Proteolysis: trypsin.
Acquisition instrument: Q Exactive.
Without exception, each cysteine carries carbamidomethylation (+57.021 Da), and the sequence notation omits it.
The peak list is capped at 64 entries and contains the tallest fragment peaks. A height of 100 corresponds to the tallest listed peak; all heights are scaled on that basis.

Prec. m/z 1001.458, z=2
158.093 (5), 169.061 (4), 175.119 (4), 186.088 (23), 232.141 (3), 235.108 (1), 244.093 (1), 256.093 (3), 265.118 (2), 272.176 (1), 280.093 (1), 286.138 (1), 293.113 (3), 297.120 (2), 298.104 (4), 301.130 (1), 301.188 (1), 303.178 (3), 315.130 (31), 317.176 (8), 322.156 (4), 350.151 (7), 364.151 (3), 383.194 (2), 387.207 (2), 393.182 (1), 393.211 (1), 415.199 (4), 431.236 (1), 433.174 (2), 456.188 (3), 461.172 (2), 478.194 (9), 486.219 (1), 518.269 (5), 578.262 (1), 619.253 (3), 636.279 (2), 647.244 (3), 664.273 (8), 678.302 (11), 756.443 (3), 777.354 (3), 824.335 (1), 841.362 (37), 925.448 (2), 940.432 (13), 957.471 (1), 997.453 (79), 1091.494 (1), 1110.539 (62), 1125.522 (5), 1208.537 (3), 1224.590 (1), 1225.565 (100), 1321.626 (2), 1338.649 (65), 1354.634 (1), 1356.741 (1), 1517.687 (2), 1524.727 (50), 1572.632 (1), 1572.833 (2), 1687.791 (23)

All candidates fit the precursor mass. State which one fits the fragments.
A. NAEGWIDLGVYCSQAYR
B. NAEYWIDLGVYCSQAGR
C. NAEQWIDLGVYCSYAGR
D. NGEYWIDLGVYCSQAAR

NAEYWIDLGVYCSQAGR, candidate B. Tally of matched b and y ions: 4 for A, 19 for B, 6 for C and 1 for D.

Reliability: 0.99
Matched peaks:
158.093  a2
169.061  b2-NH3
175.119  y1
186.088  b2
232.141  y2
265.118  int. EY-CO
286.138  int. DLG
293.113  int. EY
297.120  b3-H2O
298.104  b3-NH3
303.178  y3
315.130  b3
322.156  int. YW-CO
350.151  int. YW
364.151  int. AEY
415.199  int. WID
431.236  y4
461.172  b4-NH3
478.194  b4
518.269  y5
578.262  int. YWID
636.279  a5
647.244  b5-NH3
664.273  b5
678.302  y6
777.354  b6
824.335  y7-NH3
841.362  y7
940.432  y8
997.453  y9
1110.539  y10
1208.537  y11-NH3
1225.565  y11
1321.626  y12-NH3
1338.649  y12
1524.727  y13
1687.791  y14